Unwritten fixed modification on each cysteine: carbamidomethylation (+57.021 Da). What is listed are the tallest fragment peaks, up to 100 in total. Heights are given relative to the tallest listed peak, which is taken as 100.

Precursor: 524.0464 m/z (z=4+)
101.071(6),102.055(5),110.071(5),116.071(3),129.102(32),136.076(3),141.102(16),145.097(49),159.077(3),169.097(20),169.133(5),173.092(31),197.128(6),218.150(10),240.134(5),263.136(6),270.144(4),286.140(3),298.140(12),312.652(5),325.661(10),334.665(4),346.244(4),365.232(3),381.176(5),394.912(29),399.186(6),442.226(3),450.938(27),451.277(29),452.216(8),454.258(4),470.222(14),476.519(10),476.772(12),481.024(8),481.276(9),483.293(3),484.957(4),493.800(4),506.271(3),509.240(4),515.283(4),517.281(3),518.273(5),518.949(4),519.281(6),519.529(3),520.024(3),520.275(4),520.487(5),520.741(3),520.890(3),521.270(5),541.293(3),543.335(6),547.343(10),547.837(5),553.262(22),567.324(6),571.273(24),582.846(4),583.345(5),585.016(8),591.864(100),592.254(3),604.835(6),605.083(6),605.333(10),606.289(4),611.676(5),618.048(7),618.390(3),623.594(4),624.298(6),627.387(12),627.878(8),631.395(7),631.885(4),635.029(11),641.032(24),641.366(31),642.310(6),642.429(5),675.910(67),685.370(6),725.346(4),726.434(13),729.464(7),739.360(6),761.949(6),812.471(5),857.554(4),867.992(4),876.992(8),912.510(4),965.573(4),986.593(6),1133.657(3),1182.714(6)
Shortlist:
* TAPAETATPAPVEKSPAKKKA, probability 99%
Mods: none
Calculated monoisotopic mass: 2092.1528 Da
Cleavages seen: 16 of 20
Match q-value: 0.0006
Protein match: Histone H1.5 (H1-5, P16401)
Location: 4-24
Measured neutral mass: 2092.156 Da
Peak annotations: 102.055 [imm. E], 141.102 [AP-28 internal], 145.097 [a2], 169.097 [AP internal], 169.133 [PV-28 internal], 173.092 [b2], 197.128 [PV internal], 218.150 [y2], 240.134 [APA internal], 270.144 [b3], 298.140 [PAE internal], 346.244 [y3], 365.232 [y7^2+], 394.912 [y11^3+], 399.186 [PAET internal], 442.226 [a5], 450.938 [y13^3+], 451.277 [y13^3+ M+1], 452.216 [b5-18], 470.222 [b5], 481.024 [y19^4+], 481.276 [y19^4+ M+1], 493.800 [y9^2+], 541.293 [PVEKS internal], 543.335 [y10^2+], 553.262 [b6-18], 571.273 [b6], 583.345 [y11-17^2+], 591.864 [y11^2+], 624.298 [b7-18], 627.387 [y12^2+], 641.032 [y19^3+], 641.366 [y19^3+ M+1], 642.310 [b7], 642.429 [y6], 675.910 [y13^2+], 725.346 [b8-18], 726.434 [y14^2+], 729.464 [y7], 761.949 [y15^2+], 812.471 [y16^2+], 857.554 [y8], 867.992 [y17-18^2+], 876.992 [y17^2+], 912.510 [y18^2+], 986.593 [y9], 1182.714 [y11]

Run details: Biological source: Homo sapiens. Conditions of this sample: genotype: CPE knockout. The analysis was done without digesting the sample with a protease. Mass spectrometer used: Orbitrap Exploris 480.